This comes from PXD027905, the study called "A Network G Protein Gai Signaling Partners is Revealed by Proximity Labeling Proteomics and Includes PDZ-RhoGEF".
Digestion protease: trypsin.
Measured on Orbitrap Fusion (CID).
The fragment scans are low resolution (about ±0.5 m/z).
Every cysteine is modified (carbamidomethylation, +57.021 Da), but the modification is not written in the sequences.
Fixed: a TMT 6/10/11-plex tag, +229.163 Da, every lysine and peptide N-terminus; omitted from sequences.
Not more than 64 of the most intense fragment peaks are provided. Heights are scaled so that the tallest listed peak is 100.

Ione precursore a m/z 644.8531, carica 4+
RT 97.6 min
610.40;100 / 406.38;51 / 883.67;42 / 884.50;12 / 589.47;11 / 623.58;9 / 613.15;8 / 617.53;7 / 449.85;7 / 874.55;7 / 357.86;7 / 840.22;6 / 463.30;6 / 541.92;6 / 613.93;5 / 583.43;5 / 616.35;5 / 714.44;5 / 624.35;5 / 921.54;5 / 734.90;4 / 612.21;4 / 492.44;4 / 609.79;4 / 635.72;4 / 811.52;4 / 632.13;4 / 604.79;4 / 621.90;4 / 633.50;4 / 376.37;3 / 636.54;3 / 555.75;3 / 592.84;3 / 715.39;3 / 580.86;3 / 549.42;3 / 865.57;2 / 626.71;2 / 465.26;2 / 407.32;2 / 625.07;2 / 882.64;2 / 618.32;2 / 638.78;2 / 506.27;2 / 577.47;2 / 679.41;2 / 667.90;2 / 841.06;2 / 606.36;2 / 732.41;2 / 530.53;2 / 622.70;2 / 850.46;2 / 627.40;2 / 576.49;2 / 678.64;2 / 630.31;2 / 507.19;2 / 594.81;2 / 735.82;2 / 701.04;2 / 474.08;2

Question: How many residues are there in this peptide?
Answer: It has 21 residues.

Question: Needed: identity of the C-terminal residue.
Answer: Lysine, i.e. K.

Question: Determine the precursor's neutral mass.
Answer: 2575.383 Da, which is the difference m/z − 1.00728 multiplied by 4.

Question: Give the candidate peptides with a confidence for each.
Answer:
1. DFVAPHLAQPTGSQSPPPGSK 99%

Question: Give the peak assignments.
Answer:
376.37 → y1
463.30 → y2
617.53 → y4
714.44 → y5
811.52 → y6
406.38 → y6 2+
492.44 → b2
883.67 → b15 2+
715.39 → y5 isotope